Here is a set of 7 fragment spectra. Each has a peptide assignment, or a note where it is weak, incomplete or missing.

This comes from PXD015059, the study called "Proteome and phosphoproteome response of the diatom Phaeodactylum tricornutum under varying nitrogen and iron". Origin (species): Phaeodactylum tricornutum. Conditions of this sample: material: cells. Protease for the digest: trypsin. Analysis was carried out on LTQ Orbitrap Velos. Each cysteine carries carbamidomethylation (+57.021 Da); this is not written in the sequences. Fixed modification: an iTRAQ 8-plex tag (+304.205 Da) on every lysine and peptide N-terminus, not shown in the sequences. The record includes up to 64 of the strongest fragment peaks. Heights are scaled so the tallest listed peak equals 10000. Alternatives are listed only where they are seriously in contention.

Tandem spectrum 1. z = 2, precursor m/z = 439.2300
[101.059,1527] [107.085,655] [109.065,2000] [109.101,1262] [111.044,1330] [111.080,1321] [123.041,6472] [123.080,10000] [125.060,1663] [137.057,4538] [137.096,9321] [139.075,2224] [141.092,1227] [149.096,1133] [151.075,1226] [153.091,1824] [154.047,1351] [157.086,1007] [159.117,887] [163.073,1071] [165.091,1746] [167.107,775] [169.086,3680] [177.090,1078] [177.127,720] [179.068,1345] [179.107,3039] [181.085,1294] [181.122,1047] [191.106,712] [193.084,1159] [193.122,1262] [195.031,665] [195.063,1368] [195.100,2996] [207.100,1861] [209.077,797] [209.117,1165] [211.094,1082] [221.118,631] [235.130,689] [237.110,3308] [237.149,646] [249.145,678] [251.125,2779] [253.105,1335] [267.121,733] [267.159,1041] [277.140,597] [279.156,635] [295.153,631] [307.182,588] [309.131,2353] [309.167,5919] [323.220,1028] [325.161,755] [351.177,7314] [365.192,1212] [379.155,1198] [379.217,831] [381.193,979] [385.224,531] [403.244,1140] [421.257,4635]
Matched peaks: no ion series assigned
Match: not identified

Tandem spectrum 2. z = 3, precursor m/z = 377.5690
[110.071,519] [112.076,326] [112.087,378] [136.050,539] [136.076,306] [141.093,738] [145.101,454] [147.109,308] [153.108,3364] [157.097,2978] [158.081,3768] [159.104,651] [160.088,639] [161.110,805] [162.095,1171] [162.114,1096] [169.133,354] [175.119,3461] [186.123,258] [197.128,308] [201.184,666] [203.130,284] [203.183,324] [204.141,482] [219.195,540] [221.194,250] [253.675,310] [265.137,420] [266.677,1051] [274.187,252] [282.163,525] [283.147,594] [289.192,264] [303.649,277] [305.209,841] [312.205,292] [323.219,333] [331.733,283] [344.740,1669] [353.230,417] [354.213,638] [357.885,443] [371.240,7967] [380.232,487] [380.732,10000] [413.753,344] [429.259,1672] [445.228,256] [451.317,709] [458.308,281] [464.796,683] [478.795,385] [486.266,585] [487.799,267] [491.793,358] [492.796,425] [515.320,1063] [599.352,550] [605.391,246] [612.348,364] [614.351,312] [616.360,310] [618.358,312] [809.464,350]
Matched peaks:
- 175.119: y1
- 274.187: y2
- 371.240: y3
- 186.123: y3^2
- 486.266: y4
- 599.352: y5
- 266.677: b2^2
- 323.219: b3^2
- 380.732: b4^2
- 429.259: b5^2
- 478.795: b6^2
- 353.230: y3-H2O
- 354.213: y3-NH3
- 515.320: b2-NH3
- 169.133: int(PV-CO)
- 197.128: int(PV)
- 112.087: imm(R-NH3)
Match: ARLDPVR, probability 0.80

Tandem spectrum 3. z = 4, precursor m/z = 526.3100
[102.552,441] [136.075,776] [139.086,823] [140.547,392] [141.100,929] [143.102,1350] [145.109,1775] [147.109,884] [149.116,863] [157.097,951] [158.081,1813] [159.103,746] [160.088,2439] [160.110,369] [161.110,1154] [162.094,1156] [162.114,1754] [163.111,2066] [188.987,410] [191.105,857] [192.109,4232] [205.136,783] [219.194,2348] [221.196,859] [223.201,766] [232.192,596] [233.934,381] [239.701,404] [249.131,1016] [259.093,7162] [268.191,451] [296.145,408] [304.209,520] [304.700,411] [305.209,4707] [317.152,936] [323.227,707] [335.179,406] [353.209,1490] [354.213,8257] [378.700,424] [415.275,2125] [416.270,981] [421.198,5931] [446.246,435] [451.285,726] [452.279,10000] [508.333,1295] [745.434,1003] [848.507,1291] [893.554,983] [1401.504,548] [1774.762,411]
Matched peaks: no ion series assigned
Match: none found

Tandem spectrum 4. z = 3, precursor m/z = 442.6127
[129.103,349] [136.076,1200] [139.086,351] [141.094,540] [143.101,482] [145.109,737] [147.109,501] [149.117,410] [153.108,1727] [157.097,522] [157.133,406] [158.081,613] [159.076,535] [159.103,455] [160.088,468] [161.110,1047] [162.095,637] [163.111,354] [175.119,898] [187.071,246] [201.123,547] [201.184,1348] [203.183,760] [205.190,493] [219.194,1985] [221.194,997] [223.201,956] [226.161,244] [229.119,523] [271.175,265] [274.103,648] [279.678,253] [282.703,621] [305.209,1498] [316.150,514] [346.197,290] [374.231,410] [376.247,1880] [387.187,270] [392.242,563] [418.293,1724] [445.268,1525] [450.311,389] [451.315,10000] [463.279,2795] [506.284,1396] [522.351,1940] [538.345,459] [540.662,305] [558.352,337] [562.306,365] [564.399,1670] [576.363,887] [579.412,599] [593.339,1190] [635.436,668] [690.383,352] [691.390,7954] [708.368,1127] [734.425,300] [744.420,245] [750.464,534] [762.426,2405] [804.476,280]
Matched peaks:
- 451.315: y1
- 226.161: y1^2
- 564.399: y2
- 282.703: y2^2
- 635.436: y3
- 750.464: y4
- 376.247: b1
- 463.279: b2
- 576.363: b3
- 691.390: b4
- 762.426: b5
- 445.268: b2-H2O
- 558.352: b3-H2O
- 744.420: b5-H2O
- 159.076: int(DA-CO)
- 187.071: int(DA)
- 201.123: int(SI)
- 229.119: int(ID)
- 316.150: int(SID)
- 387.187: int(SIDA)
- 305.209: tag ion
Match: ASIDALK, probability 0.85
Chemical formula: C45[13C]14H104N14[15N]2O17 | Calculated mass: 1324.8176 Da | Bond coverage: 6 of 6 | Protein: Eukaryotic translation initiation factor 5B (PTTT1_LOCUS49502, A0A8J9SIJ2)

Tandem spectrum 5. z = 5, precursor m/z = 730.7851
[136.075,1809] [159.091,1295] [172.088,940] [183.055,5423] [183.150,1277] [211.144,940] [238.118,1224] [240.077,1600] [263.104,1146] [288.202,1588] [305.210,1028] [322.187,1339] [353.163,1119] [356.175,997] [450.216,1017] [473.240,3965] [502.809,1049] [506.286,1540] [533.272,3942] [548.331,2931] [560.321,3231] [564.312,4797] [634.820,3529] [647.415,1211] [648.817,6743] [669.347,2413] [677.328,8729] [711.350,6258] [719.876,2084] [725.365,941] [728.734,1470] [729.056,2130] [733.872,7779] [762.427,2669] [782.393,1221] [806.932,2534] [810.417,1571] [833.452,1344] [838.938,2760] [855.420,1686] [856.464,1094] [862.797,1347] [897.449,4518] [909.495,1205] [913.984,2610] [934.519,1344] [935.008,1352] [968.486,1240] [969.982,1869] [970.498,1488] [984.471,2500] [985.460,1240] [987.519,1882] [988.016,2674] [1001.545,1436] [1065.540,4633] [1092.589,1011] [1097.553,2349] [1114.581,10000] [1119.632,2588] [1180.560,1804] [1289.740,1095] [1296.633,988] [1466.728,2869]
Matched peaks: no ion series assigned
Match: no reliable match

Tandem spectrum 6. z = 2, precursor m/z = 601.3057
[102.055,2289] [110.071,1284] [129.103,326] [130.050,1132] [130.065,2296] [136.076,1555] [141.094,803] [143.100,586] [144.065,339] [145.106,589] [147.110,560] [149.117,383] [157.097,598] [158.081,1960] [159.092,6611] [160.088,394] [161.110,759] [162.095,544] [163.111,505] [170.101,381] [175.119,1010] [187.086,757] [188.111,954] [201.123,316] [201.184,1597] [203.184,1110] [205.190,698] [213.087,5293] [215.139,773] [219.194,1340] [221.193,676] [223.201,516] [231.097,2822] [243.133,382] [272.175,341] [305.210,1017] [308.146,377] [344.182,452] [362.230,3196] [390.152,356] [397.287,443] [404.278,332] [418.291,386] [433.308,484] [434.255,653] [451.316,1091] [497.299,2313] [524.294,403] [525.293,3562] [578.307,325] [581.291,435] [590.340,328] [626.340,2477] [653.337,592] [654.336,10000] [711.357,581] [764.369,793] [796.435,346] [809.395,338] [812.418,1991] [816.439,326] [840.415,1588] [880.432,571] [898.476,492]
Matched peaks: no ion series assigned
Match: unidentified

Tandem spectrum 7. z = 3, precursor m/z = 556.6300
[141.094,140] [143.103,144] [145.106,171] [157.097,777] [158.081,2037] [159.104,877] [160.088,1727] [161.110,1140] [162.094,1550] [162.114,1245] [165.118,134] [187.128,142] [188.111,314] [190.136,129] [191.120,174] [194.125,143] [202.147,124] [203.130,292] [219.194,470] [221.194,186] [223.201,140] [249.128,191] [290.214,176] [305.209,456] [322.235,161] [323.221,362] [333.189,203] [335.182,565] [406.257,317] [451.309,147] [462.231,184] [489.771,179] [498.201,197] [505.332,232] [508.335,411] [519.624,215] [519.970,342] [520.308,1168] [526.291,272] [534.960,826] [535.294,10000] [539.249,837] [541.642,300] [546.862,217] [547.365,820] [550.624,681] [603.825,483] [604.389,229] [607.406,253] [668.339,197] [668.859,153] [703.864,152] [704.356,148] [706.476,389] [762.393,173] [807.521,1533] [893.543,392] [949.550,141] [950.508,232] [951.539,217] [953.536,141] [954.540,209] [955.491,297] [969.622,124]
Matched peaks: no ion series assigned
Match: unassigned